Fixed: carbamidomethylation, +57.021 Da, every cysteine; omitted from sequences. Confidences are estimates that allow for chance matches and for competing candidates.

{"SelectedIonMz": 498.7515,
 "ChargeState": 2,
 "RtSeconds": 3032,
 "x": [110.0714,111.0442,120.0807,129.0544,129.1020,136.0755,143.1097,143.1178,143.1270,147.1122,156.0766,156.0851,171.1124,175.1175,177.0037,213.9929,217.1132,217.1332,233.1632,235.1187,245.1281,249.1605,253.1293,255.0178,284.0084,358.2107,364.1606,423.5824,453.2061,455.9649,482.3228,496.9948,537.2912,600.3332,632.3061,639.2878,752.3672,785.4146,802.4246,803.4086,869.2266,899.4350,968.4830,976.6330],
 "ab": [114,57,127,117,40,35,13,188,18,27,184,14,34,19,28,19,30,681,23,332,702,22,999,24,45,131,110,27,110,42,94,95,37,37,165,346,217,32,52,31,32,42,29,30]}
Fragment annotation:
- immonium H, 110.0714
- immonium F, 120.0807
- y1, 156.0766
- a2, 217.1332
- y2-H2O, 235.1187
- b2, 245.1281
- y2, 253.1293
- b3, 358.2107
- y3-H2O, 364.1606
- y4, 453.2061
- y5, 639.2878
- y6, 752.3672
- y7, 899.4350
Sequences that fit: {"PFIWAEPH": 0.99}
Modified residues: none; Chemical formula: C50H65N11O11; Monoisotopic mass: 995.4865 Da; Mass error: +1.9 ppm; Bonds covered: 6 of 7; Measured neutral mass: 995.488 Da; Residues whose order the peaks leave open: A5-E6

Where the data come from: The sample comes from Homo sapiens. Tandem mass spectra were obtained by HCD.